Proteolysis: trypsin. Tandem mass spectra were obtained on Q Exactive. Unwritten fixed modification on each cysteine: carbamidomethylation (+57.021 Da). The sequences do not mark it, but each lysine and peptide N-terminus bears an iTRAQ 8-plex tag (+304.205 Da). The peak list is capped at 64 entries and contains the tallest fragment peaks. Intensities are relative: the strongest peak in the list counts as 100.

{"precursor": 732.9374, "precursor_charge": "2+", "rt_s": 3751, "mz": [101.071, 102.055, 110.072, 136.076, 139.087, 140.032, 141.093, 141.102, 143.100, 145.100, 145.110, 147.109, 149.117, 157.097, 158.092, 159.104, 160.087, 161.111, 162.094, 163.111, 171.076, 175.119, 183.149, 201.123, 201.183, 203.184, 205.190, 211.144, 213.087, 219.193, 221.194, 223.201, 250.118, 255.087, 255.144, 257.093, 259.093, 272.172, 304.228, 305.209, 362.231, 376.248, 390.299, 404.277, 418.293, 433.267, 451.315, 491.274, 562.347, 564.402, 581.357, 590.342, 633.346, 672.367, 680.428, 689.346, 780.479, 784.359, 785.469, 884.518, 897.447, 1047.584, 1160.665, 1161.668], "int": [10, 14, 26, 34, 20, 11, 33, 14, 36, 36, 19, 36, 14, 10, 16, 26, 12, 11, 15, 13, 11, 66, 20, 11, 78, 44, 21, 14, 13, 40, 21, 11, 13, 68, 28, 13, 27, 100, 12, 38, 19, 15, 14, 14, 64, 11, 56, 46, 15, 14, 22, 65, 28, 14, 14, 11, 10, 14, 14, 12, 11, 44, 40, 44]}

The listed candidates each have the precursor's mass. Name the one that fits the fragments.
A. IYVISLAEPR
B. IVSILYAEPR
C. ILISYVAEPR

Option: A; peptide: IYVISLAEPR. Matched b and y ions by option: 8 for A, 4 for B and 4 for C.

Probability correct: 99%
Peaks accounted for: imm E at 102.055 | imm Y at 136.076 | y1-NH3 at 158.092 | y1 at 175.119 | y2-NH3 at 255.144 | y2 at 272.172 | a1 at 390.299 | b1 at 418.293 | b2 at 581.357 | y6 at 672.367 | b3 at 680.428 | y8 at 884.518 | y9 at 1047.584